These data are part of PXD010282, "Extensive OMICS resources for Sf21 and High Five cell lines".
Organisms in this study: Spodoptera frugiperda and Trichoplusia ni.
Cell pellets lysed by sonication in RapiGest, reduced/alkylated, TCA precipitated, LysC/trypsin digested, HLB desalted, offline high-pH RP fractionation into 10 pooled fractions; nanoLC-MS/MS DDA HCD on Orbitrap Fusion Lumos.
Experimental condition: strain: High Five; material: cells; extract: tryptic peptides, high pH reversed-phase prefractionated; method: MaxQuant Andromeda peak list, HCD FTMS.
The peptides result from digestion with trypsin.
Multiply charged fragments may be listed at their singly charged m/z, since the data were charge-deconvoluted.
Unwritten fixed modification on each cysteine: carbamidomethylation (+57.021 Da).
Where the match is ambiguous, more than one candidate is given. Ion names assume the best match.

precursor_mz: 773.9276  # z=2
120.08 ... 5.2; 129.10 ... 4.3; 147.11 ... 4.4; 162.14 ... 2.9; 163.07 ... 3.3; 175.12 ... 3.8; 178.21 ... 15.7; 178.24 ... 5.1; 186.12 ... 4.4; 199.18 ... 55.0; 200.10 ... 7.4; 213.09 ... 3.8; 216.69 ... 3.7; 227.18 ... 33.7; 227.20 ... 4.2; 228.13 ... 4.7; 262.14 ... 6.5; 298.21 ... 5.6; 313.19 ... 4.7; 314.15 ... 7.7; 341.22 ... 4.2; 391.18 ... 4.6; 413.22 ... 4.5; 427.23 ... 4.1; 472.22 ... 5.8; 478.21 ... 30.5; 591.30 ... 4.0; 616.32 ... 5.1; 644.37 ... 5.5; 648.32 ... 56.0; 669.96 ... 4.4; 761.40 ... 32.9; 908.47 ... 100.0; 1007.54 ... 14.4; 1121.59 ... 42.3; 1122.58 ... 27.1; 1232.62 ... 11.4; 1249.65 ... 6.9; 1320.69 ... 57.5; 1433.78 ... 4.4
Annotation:
- y1 +K, 147.11
- y2 +D, 262.14
- y3 +E, 391.18
- y4 +S, 478.21
- y5 +I, 591.30
- y6 +G, 648.32
- y7 +L, 761.40
- y8 +F, 908.47
- y9 +V, 1007.54
- y10 +N, 1121.59
- y11 +Q, 1249.65
- y12 +A, 1320.69
- y13 +L, 1433.78
- b2 +IL, 227.18
- b3 +A, 298.21
- y1-H2O, 129.10
- y11-NH3, 1232.62
- y11-H2O^2+, 616.32
- a2, 199.18
- internal AQ, 200.10
- internal LAQ, 313.19
- internal AQN, 314.15
- internal AQNV, 413.22
- internal LAQN, 427.23
- immonium F, 120.08
Candidate: ILAQNVFLGISEDK (prob. 99%)
PTMs: none
Calculated mass: 1545.8403 Da
Explained intensity: 84%
Bond coverage: 13 of 13
Precursor neutral mass: 1545.841 Da